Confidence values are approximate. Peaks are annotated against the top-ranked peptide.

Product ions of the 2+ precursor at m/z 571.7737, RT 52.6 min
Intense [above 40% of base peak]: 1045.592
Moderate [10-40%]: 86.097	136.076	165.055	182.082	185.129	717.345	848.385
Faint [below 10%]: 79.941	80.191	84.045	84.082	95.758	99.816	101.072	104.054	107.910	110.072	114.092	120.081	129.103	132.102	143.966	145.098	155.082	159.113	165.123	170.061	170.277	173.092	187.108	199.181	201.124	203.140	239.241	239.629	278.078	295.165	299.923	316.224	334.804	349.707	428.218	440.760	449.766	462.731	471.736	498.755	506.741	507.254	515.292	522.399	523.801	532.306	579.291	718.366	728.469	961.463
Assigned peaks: 182.082: y1 +Y, 295.165: y2 +L, 717.345: b6, 848.385: b7 +M, 961.463: b8 +L, 84.045: imm. E-H2O, 84.082: imm. K-NH3, 86.097: imm. L/I, 101.072: imm. Q, 104.054: imm. M, 136.076: imm. Y
Putative IDs:
1. KQTETEMLY, 90%
Modified residues: none; Molecular formula: C49H79N11O18S; Calculated mass: 1141.5325 Da; Intensity explained: 38%; Observed mass: 1141.533 Da; Residues the ladder does not order: K1-E6

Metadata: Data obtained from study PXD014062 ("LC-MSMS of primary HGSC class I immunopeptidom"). The sample was sourced from Homo sapiens. Conditions of this sample: material: ovarian tumor tissue; clinical group: high-grade serous ovarian carcinoma; extract: MHC class I immunoprecipitated peptides (W6/32). Enzyme: none (no digestion step). The spectra were recorded on Q Exactive HF.